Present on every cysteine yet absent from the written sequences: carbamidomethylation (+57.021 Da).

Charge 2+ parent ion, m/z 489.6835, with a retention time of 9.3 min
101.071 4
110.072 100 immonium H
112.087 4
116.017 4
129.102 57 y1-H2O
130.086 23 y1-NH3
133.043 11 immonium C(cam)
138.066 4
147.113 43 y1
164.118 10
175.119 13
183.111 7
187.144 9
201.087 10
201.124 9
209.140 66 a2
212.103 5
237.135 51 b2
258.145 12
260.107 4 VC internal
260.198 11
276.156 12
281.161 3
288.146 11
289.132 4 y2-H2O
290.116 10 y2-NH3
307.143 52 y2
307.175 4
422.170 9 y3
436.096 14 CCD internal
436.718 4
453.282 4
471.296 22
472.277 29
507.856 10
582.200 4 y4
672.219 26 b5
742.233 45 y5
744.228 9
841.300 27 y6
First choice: HVCCDCK
Posterior probability: 0.99
Mods: only the fixed ones
Theoretical neutral mass: 977.3517 Da
Error: +0.7 ppm
Explained intensity: 72%
Protein's organism: Homo sapiens
Observed mass: 977.352 Da
Residues whose order the peaks leave open: none

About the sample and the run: This one is from Homo sapiens. Conditions of this sample: material: cell line; strain: DOV13. Proteins were subjected to digestion with trypsin. Which fragmentation method? HCD.